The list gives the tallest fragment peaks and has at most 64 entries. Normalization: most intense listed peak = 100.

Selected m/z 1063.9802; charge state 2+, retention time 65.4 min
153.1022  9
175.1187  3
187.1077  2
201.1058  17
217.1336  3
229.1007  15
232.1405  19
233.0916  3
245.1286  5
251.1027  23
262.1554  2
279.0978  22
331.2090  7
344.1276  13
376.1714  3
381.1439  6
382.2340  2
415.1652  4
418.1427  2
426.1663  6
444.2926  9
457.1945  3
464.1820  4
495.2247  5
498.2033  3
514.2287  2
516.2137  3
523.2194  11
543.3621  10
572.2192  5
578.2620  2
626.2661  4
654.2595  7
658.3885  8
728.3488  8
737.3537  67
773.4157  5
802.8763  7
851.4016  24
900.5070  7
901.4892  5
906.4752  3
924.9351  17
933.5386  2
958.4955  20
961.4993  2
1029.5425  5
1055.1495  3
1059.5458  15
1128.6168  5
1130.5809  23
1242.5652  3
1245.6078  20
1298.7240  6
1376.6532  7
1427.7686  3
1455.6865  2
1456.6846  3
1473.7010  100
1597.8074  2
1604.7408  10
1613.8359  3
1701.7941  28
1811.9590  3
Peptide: N[+0.9840]YFPMPMDATGQDDVLVGR (firm)
Modifications: deamidation on N1 | Molecular formula: C92H139N23O31S2 | Calculated monoisotopic mass: 2125.9449 Da | Error: +0.5 ppm | Bond coverage: 16 of 18 | From protein: Aspartate-semialdehyde dehydrogenase (asd, Q55512) | Protein positions: 279-297 | Protein's organism: Synechocystis sp. | Observed mass: 2125.946 Da
Peaks accounted for:
  1473.7010 y_14
  737.3537 y_14²⁺
  1701.7941 y_16
  851.4016 y_16²⁺
  251.1027 a_2
  1130.5809 y_11
  279.0978 b_2
  958.4955 y_9
  1245.6078 y_12
  232.1405 y_2
  201.1058 int PM-CO
  924.9351 y_17²⁺
  1059.5458 y_10
  229.1007 int PM
  344.1276 int PMD
  523.2194 b_4
  1604.7408 y_15
  543.3621 y_5
  444.2926 y_4
  728.3488 y_14-H2O²⁺
  658.3885 y_6
  331.2090 y_3
  654.2595 b_5
  1376.6532 y_13
  802.8763 y_15²⁺
  426.1663 b_3
  245.1286 int FP
  773.4157 y_7
  495.2247 a_4
  572.2192 int PMPMD
  415.1652 int PMDA
  626.2661 a_5
  1456.6846 y_14-NH3
  376.1714 int FPM
  175.1187 y_1
  516.2137 int PMDAT
  217.1336 int FP-CO
  457.1945 int PMPM
  1455.6865 y_14-H2O

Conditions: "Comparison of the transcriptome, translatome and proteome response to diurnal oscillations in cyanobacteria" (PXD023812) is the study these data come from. Sample from Synechocystis sp. PCC 6803 substr. GT-I. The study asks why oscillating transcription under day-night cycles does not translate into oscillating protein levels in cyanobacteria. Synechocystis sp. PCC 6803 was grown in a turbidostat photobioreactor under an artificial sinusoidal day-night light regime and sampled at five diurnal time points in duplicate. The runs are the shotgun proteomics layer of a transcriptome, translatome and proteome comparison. The sample: strain: PCC 6803 substrain GT-I; material: cells; medium: BG-11; setting: turbidostat photobioreactor, artificial day-night light regime, 7% CO2. The peptides come from proteins digested with trypsin. Instrument: Q Exactive HF, HCD.